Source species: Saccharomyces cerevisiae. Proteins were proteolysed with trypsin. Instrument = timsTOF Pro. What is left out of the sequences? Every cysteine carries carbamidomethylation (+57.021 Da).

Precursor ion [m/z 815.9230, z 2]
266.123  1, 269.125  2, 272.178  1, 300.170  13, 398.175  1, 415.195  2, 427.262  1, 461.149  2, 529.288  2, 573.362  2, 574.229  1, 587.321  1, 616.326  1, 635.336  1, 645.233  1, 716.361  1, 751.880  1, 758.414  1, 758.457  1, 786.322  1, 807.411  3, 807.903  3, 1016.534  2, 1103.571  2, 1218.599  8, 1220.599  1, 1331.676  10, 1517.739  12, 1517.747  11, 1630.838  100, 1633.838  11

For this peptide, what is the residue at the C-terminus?
K = lysine.

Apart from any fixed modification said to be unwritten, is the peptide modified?
No modifications to list.

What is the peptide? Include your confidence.
IWLDSEEGQNAIKK
Assignment confidence: 99%

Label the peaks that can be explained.
a2 (272.178) | b2 (300.170) | WLD internal (415.195) | NAIK internal (427.262) | DSEE internal (461.149) | y5 (573.362) | y7 (758.457) | precursor-17^2 (807.411) | y9 (1016.534) | y10 (1103.571) | y11 (1218.599) | y12 (1331.676) | y13 (1517.747) | precursor (1630.838)

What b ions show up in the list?
b2.

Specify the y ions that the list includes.
y5, y7, y9, y10, y11, y12 and y13.

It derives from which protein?
3-hydroxy-3-methylglutaryl-coenzyme A reductase 1 (HMG1, P12683), residues 762 to 775.